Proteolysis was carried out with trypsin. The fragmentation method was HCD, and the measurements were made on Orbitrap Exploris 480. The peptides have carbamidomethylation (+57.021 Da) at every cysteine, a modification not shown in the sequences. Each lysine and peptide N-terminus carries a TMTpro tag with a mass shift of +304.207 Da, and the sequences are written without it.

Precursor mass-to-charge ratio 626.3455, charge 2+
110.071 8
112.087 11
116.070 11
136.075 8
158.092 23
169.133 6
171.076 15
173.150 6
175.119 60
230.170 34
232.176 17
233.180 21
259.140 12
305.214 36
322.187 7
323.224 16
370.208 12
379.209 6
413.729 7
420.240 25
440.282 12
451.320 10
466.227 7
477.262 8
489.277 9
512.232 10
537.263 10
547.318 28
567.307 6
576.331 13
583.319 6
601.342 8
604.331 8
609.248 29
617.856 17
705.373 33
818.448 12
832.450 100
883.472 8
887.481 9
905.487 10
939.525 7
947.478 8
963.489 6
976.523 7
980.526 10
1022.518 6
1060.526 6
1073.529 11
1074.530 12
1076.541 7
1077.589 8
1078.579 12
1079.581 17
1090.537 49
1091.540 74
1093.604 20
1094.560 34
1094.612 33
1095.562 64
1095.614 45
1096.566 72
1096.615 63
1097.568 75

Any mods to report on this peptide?
Yes. Modification entry: deamidation on N1.

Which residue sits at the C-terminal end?
Arginine, R.

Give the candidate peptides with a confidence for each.
1) N[Deamidated]GVELSATR - 99%

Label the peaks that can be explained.
* 112.087 = imm. R-NH3
* 158.092 = y1-NH3
* 175.119 = y1
* 259.140 = y2-NH3
* 305.214 = cleaved tag
* 379.209 = y7-H2O²⁺
* 420.240 = b1
* 477.262 = b2
* 547.318 = y5
* 576.331 = b3
* 705.373 = b4
* 832.450 = y8
* 887.481 = b6-H2O
* 905.487 = b6
* 976.523 = b7

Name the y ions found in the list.
y1, y5 and y8.

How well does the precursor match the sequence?
The theoretical value, m/z 626.3468, yields a relative error of -2.1 ppm.

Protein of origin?
Neuroplastin (NPTN, Q9Y639), residues 187 to 195.